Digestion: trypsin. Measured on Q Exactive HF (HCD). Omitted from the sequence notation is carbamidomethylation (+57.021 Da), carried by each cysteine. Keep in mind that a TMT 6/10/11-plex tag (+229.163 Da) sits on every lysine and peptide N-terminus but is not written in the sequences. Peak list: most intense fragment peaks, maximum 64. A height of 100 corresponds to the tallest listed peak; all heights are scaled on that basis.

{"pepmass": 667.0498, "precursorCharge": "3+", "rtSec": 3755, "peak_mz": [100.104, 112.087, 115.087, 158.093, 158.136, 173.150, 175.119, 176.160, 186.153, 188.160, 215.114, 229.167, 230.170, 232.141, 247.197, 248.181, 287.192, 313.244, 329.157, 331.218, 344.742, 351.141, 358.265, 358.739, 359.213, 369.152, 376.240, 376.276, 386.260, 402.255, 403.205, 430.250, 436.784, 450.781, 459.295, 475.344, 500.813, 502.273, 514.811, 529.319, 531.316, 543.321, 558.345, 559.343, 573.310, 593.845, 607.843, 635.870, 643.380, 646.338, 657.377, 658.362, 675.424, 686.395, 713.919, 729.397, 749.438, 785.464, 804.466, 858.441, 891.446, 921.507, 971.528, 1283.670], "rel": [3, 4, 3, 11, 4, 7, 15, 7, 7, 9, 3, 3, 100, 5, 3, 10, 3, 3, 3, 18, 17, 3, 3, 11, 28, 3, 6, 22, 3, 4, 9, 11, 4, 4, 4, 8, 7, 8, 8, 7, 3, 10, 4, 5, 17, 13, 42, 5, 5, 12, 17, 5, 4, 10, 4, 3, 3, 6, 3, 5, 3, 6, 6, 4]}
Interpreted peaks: {"y1": 175.12, "y2": 232.14, "y4": 403.21, "y5": 502.27, "y6": 573.31, "y7": 686.40, "y8": 785.46, "y10": 971.53, "y13": 1283.67, "b1": 359.21, "b2^2": 358.74, "b4^2": 450.78, "b5^2": 514.81, "b6^2": 543.32, "b7^2": 607.84, "b8^2": 657.38, "b9^2": 713.92, "b10^2": 749.44, "y1-17": 158.09, "y2-17": 215.11, "y3-17": 329.16, "a1": 331.22, "Imm-R-17": 112.09, "tag ion": 230.17}
Best hit: EKPSQGEVIAVGNGR 99%
PTMs: only the fixed ones | Molecular formula: C80[13C]8H149N23[15N]2O27